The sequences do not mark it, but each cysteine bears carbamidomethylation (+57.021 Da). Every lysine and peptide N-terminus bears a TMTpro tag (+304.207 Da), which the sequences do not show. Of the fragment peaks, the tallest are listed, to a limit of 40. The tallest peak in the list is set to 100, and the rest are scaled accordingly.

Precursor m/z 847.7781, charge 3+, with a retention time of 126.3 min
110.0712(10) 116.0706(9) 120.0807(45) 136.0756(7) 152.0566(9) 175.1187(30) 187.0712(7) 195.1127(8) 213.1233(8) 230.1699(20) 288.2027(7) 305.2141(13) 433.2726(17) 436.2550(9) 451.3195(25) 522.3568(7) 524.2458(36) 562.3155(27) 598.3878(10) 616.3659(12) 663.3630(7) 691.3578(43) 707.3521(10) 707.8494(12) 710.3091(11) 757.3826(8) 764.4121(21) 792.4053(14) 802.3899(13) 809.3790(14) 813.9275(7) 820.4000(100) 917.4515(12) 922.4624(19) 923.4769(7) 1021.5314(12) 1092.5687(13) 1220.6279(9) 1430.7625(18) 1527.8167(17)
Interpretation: GAEEEPPPPLQAVLVADSFDR
Match probability: 99%
Other possibilities: none
PTMs: only the fixed ones | Formula: C107[13C]7H178N26[15N]2O37 | Calculated monoisotopic mass: 2540.3083 Da | Intensity explained: 75% | Bonds covered: 15 of 20 | Source protein: Translation initiation factor eIF2B subunit epsilon (EIF2B5, Q13144) | Location: 34-54 | Neutral mass: 2540.312 Da
Peak assignments:
ion	m/z
imm F	120.08
y1	175.12
int AD	187.07
int PP	195.11
cleaved tag	305.21
b2	433.27
int PPLQ	436.26
y4	524.25
b3	562.32
a4	663.36
b4	691.36
y6	710.31
y14 2+	764.41
a5	792.41
b5-H2O	802.39
y7	809.38
b5	820.40
b6	917.45
y8	922.46
y9	1021.53
y10	1092.57
y11	1220.63
y13	1430.76
y14	1527.82

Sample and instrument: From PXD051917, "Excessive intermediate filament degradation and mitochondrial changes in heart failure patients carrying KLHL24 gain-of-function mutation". The sample comes from Homo sapiens. The proteins were cleaved with trypsin. The instrument was Orbitrap Exploris 480, and the fragmentation method was HCD.